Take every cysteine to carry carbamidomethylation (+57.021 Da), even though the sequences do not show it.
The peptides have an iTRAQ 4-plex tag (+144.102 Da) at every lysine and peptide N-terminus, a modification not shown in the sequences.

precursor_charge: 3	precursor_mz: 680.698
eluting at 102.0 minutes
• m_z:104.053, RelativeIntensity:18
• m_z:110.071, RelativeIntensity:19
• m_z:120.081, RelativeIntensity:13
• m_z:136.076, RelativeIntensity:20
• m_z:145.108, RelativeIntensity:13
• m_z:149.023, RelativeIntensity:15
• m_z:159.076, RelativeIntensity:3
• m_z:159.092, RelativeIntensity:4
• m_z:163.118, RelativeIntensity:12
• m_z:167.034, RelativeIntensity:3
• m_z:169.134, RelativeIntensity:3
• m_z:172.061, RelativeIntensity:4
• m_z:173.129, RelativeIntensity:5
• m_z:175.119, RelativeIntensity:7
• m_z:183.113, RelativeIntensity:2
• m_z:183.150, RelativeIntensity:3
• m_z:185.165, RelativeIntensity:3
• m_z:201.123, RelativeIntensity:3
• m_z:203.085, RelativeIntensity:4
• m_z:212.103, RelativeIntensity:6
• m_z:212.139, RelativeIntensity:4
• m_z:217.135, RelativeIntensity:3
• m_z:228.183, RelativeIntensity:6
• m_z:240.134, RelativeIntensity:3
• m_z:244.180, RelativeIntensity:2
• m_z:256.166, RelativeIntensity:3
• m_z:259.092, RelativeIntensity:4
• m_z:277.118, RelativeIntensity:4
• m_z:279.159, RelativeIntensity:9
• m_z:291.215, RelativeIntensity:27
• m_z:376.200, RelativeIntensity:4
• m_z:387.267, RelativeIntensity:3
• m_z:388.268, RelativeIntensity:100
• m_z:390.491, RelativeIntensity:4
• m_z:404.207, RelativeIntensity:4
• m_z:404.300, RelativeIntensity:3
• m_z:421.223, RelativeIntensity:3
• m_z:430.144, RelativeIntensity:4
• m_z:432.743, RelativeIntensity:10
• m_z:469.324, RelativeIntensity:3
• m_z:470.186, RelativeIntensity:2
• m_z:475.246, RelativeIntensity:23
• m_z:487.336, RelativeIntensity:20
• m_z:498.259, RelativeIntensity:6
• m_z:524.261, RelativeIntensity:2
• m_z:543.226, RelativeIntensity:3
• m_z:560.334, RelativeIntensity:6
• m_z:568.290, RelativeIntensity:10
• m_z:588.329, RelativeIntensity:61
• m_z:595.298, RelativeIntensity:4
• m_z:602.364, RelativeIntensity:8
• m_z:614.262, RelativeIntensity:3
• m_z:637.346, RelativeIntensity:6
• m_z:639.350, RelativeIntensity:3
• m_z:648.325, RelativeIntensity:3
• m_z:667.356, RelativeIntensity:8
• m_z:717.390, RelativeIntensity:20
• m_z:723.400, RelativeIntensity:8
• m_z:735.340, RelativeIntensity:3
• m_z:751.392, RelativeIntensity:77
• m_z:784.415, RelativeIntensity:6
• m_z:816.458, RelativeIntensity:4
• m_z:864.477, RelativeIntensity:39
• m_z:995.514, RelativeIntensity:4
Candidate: VCALYIMAGTVDDVPK
Match confidence: 0.99
PTMs: only the fixed ones | Chemical formula: C85[13C]6H150N20[15N]2O26S2 | Monoisotopic mass: 2039.0675 Da | Share of listed intensity explained: 68% | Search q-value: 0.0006 | Organism: Homo sapiens | Observed mass: 2039.072 Da | Order not shown by the fragments: A8-T10
Ion assignments: {"imm. M": 104.053, "imm. Y": 136.076, "whole tag": 145.108, "internal GT": 159.076, "internal TV-CO": 173.129, "internal TV-H2O": 183.113, "internal TV": 201.123, "internal MA": 203.085, "b1": 244.180, "y1": 291.215, "y2": 388.268, "b2": 404.207, "y3-H2O": 469.324, "b3": 475.246, "y3": 487.336, "a4": 560.334, "b4": 588.329, "y4": 602.364, "y5": 717.390, "a5": 723.400, "b5": 751.392, "y6": 816.458, "b6": 864.477, "b7": 995.514}

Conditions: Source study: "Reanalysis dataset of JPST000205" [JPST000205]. The sample material stems from Homo sapiens. Sample conditions: strain: HCT116; material: cells; health: colorectal cancer; itraq mix: metastatic clone (116, 117) vs non-metastatic parent clone (114, 115). The protease used was trypsin. These spectra were measured on LTQ Orbitrap Velos.